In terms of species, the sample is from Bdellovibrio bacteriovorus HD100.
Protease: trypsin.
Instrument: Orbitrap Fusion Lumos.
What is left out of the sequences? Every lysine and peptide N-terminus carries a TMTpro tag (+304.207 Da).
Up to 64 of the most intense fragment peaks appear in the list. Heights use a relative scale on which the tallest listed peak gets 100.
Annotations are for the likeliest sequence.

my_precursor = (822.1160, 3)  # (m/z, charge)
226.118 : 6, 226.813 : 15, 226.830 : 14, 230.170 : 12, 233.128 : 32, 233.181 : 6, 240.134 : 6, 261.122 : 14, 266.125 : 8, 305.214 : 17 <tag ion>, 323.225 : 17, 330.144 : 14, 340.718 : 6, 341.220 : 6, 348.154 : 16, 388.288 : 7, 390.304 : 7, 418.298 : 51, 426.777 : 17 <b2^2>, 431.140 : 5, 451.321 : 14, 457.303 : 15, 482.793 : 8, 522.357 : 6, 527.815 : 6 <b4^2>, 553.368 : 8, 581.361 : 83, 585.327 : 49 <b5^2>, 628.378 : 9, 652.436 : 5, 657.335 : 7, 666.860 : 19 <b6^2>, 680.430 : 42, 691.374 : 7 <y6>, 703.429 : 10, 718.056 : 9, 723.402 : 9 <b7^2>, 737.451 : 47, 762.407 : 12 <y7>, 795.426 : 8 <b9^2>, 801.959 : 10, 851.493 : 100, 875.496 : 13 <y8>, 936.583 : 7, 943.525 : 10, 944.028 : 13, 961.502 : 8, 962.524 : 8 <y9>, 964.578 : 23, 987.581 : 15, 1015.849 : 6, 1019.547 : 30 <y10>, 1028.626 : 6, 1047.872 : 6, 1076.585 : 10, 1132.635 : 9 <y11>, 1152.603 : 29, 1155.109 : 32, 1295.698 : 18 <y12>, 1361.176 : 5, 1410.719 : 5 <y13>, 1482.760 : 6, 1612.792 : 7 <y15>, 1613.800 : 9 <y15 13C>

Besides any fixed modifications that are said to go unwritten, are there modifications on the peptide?
None to report.

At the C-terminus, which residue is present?
That is arginine (R).

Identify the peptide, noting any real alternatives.
KDMADYIGSLASTSLQR 99%

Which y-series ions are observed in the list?
y6, y7, y8, y9, y10, y11, y12, y13 and y15.

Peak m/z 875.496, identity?
The m/z 875.496 peak is y8, meaning the last 8 residues (LASTSLQR), charge 1+.

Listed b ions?
b2, b4, b5, b6, b7 and b9.